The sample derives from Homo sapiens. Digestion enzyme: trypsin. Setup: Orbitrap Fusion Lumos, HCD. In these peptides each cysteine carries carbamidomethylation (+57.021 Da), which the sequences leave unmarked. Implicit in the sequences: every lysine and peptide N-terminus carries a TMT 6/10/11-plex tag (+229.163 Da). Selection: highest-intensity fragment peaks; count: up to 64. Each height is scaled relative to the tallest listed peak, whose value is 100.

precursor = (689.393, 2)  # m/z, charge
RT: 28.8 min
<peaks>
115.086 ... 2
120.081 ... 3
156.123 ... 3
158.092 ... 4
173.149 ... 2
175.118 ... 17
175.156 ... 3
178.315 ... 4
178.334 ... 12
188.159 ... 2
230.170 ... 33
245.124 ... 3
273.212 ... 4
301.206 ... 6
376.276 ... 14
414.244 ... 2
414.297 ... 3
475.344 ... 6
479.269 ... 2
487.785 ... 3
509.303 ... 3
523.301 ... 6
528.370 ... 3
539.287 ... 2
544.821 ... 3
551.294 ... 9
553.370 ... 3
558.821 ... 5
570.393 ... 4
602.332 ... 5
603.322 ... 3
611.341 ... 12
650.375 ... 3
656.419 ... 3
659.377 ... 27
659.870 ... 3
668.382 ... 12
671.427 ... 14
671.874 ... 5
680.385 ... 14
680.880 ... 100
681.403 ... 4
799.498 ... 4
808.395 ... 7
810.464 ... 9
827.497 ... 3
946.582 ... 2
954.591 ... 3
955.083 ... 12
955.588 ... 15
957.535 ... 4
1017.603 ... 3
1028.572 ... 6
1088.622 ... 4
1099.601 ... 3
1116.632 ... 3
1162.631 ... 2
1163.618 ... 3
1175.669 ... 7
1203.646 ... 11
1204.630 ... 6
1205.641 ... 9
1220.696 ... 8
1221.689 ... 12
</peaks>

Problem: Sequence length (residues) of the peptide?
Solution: Length: 10 residues.

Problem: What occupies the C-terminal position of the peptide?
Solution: Arginine, R.

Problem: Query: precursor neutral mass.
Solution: Multiplying (m/z − 1.00728) by 2 gives a neutral mass of 1376.771 Da.

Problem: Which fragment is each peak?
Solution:
120.081 → Imm-F
158.092 → y1-NH3
175.118 → y1
230.170 → tag ion
245.124 → y2-NH3
273.212 → a1
301.206 → b1
414.244 → b5²⁺
414.297 → b2
479.269 → b6-NH3²⁺
487.785 → b6²⁺
523.301 → b7²⁺
539.287 → y9²⁺
551.294 → y5
553.370 → b3-NH3
558.821 → b8²⁺
570.393 → b3
602.332 → b9²⁺
680.385 → parent-H2O²⁺
680.880 → parent-NH3²⁺
799.498 → a5
808.395 → y7
810.464 → b5-NH3
827.497 → b5
957.535 → b6-NH3
1028.572 → b7-NH3
1099.601 → b8-NH3
1116.632 → b8
1175.669 → a9
1203.646 → b9

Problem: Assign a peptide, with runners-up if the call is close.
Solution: ALRQEFAASR
Reliability: 99%

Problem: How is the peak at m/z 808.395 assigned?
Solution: The ion observed at m/z 808.395 is y7. It represents the last 7 residues (QEFAASR), charge 1+.